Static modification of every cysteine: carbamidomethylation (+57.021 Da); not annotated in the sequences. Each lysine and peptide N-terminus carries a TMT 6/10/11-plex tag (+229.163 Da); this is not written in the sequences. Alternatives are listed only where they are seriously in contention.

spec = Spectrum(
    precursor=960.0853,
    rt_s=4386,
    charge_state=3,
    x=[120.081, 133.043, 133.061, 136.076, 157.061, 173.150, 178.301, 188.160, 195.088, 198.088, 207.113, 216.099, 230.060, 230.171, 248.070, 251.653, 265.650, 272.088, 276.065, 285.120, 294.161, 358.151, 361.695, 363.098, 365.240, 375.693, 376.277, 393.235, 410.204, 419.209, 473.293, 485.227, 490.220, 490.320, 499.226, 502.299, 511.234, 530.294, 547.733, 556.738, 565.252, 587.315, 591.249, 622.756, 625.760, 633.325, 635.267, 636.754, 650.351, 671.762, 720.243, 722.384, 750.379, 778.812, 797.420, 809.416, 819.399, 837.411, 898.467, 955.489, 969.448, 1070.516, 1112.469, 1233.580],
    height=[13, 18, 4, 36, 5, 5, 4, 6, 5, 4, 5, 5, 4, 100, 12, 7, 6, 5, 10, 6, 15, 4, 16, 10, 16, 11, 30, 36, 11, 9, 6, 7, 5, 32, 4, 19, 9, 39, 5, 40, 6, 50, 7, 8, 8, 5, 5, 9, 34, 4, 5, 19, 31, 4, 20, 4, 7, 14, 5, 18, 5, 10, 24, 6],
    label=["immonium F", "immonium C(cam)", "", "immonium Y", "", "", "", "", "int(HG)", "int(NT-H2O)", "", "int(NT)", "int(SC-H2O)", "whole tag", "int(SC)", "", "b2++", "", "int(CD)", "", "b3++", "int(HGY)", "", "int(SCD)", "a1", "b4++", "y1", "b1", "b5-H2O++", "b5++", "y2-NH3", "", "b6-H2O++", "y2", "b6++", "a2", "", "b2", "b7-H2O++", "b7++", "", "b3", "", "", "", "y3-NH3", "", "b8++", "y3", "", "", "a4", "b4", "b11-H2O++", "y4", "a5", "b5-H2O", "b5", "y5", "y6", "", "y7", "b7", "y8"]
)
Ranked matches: {"YHGYSCDCSNTAYDGTFCNK": "99%"}
Chemical formula: C116[13C]8H178N30[15N]2O41S3; Calculated monoisotopic mass: 2877.2198 Da; Precursor mass error: +4.9 ppm; Intensity explained: 86%; Bonds covered: 16 of 19; Protein match: Contactin-associated protein-like 2 (Cntnap2, Q9CPW0); Residues whose order the peaks leave open: S9-A12

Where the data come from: Organism: Mus musculus. The sample: material: spinal cord, Triton X-100 insoluble fraction; extract: 0.5% Triton X-100 insoluble fraction. The sample was digested using trypsin. MS/MS acquired on Orbitrap Fusion Lumos.